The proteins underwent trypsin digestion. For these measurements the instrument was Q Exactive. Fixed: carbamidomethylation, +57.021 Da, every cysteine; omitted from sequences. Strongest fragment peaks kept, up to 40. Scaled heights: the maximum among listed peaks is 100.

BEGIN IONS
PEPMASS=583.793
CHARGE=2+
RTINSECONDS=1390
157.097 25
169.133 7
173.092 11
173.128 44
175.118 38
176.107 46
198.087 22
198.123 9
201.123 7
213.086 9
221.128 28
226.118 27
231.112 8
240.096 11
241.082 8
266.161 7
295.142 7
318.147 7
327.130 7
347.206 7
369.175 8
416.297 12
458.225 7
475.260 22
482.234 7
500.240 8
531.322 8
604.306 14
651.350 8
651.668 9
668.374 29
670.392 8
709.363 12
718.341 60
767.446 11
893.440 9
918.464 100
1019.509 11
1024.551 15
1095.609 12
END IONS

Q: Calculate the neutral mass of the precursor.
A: With 1.00728 as the proton mass, (m/z − 1.00728) × 2 = 1165.571 Da.

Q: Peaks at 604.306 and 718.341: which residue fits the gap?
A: That is a gap of 114.035, so it matches asparagine (N) (residue mass 114.043).

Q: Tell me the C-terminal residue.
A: The residue is arginine (R).

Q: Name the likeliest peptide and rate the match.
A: FTSLNEQATR (firm, 99%)

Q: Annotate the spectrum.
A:
175.118,y1
347.206,y3
475.260,y4
604.306,y5
718.341,y6
918.464,y8
1019.509,y9
231.112,b2-H2O
318.147,b3-H2O
221.128,a2
173.092,int(AT)
173.128,int(SL-CO)
201.123,int(SL)

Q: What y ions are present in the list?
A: y1, y3, y4, y5, y6, y8 and y9.

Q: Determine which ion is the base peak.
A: m/z 918.464 is identified as y8, representing the last 8 residues (SLNEQATR), charge 1+.